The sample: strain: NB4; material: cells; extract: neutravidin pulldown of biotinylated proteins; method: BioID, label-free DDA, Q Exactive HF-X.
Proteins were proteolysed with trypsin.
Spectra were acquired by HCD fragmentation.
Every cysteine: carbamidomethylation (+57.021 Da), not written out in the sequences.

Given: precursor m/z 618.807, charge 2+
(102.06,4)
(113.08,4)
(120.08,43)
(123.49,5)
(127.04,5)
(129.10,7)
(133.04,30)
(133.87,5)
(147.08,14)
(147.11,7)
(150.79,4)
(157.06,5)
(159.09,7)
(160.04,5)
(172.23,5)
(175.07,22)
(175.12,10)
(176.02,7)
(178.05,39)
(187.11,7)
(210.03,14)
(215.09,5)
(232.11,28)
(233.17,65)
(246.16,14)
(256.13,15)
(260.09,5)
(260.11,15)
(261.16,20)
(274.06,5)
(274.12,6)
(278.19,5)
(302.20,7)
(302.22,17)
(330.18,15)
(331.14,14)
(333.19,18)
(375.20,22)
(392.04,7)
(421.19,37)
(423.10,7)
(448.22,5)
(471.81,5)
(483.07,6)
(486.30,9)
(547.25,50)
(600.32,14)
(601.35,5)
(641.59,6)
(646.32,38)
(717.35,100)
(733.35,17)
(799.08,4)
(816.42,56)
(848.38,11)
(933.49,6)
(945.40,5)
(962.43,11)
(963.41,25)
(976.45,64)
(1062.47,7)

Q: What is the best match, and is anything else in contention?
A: FLCVAVGDEAR
P(correct): 99%

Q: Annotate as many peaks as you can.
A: 102.06 is imm(E) | 120.08 is imm(F) | 133.04 is imm(C(cam)) | 175.12 is y1 | 232.11 is internal CV-CO | 233.17 is a2 | 246.16 is y2 | 260.11 is internal CV | 261.16 is b2 | 274.12 is internal LC | 331.14 is internal CVA | 375.20 is y3 | 421.19 is b3 | 547.25 is y5 | 646.32 is y6 | 717.35 is y7 | 816.42 is y8 | 976.45 is y9

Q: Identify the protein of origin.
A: Probable JmjC domain-containing histone demethylation protein 2C (JMJD1C, Q15652), residues 14 to 24.